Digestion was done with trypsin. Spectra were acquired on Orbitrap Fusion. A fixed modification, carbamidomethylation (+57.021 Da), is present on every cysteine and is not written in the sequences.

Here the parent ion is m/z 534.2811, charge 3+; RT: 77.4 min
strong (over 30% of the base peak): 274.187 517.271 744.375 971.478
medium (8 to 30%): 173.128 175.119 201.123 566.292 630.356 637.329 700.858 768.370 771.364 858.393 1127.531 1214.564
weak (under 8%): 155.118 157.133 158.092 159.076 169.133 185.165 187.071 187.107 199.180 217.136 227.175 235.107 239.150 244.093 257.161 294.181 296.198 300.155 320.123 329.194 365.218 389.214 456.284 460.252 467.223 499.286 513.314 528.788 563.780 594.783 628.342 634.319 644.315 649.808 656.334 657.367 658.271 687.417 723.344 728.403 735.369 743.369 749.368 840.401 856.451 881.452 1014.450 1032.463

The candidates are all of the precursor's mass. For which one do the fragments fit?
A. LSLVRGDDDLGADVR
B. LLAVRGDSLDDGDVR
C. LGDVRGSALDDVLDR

A, sequence LSLVRGDDDLGADVR.

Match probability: 99%
Identified fragments: 158.09 y1-NH3, 159.08 int AD-CO, 173.13 a2, 175.12 y1, 187.07 int AD, 201.12 b2, 244.09 int GAD, 257.16 y2-NH3, 274.19 y2, 296.20 b3-H2O, 389.21 y3, 460.25 y4, 517.27 y5, 594.78 y11 2+, 630.36 y6, 644.32 y12 2+, 700.86 y13 2+, 735.37 y14-H2O 2+, 744.38 y14 2+, 856.45 b8, 971.48 b9, 1014.45 y10-H2O, 1032.46 y10